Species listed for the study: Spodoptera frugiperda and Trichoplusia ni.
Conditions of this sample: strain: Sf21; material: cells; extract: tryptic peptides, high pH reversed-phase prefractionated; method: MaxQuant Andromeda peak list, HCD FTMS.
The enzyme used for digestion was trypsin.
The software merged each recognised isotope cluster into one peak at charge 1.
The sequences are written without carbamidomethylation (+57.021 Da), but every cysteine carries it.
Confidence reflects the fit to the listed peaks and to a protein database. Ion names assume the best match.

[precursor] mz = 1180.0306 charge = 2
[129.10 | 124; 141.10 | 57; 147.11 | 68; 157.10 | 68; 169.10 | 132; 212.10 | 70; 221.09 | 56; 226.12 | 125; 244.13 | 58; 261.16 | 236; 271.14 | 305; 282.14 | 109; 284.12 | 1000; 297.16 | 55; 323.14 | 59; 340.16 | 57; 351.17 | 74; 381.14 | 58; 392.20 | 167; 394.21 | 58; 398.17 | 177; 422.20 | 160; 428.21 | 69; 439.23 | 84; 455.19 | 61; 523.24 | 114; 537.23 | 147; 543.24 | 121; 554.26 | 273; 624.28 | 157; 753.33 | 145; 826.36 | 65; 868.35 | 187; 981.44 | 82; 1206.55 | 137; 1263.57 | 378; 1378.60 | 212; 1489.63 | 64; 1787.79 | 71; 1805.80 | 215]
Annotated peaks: a2+ = 129.10; internal PA-CO = 141.10; y1+ = 147.11; b2+ = 157.10; internal PA = 169.10; internal NP = 212.10; internal PQ = 226.12; y2-NH3+ = 244.13; y2+ = 261.16; b3+ = 271.14; internal PAD = 284.12; internal GNPA = 340.16; b4-NH3+ = 351.17; y3+ = 392.20; internal NPAD = 398.17; b5-NH3+ = 422.20; internal PTTQ = 428.21; b5+ = 439.23; y4+ = 523.24; b6-NH3+ = 537.23; internal PTTQN[+0.9840] = 543.24; b6+ = 554.26; y5+ = 624.28; y6+ = 753.33; y7+ = 868.35; y8+ = 981.44; y10+ = 1206.55; y11+ = 1263.57; y13-NH3+ = 1489.63; y16-H2O+ = 1787.79; y16+ = 1805.80
Peptide call: VGNPADPTTQN[+0.9840]GPQIDETMMNK (99%)
Mods: deamidation on N11 | Formula: C96H155N27O38S2 | Explained intensity: 87% | From protein: SFRICE_015281 (SFRICE_015281, A0A2H1VZJ0) | Neutral mass: 2358.047 Da | Order taken from the database: V1-G2, P4-A5, P7-N11, P13-Q14